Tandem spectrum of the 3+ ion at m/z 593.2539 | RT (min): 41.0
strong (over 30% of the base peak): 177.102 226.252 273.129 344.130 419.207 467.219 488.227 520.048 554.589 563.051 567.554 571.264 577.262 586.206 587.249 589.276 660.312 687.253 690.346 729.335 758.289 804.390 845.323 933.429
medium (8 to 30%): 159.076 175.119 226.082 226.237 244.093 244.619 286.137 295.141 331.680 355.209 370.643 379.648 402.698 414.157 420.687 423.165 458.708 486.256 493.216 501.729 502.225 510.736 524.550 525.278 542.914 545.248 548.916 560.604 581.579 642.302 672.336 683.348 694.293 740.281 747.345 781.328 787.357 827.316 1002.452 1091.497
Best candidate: GFKEDLNESATS[+79.9663]PM[+15.9949]R
Estimated probability: 0.99
Modifications: phosphorylation on S12 and oxidation on M14
Monoisotopic mass: 1776.7390 Da
Error: +0.5 ppm
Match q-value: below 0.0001
Precursor neutral mass: 1776.740 Da
Order not shown by the fragments: G1-D5, P13-M14
Peak annotations:
y5 687.253
y6 758.289
y7 845.323
y5-H3PO4 589.276
y3 419.207
a2 177.102
b6 690.346
y5²⁺ 344.130
parent-H2O³⁺ 587.249
b7 804.390
y4 586.206
y4-H3PO4 488.227
b8²⁺ 467.219
y6-H3PO4 660.312
b5 577.262
b8 933.429
y6²⁺ 379.648
y7-H3PO4 747.345
b9-NH3²⁺ 502.225
y5-H3PO4²⁺ 295.141
b9-H2O²⁺ 501.729
y1 175.119
int. NE 244.093
y7-CH4SO 781.328
y7-H2O²⁺ 414.157
y3-CH4SO 355.209
y6-CH4SO 694.293
y7-H2O 827.316
b9-H2O 1002.452
b7-NH3 787.357
b7²⁺ 402.698
y7²⁺ 423.165
b8-NH3²⁺ 458.708
y6-H2O²⁺ 370.643
b6-H2O 672.336
b10 1091.497
int. KEDL 486.256
y6-H2O 740.281
b9²⁺ 510.736
int. NE-H2O 226.082
y4-H3PO4²⁺ 244.619
int. SA 159.076

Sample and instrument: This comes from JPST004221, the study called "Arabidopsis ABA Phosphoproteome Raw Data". The sample derives from Arabidopsis thaliana. Experimental condition: strain: Col-0; genotype: wild type; material: root; treatment: abscisic acid (ABA); dose: 50 µM; time: 0 min; extract: phosphopeptide enrichment (HAMMOC). Protease used: trypsin. Instrument: Q Exactive, HCD.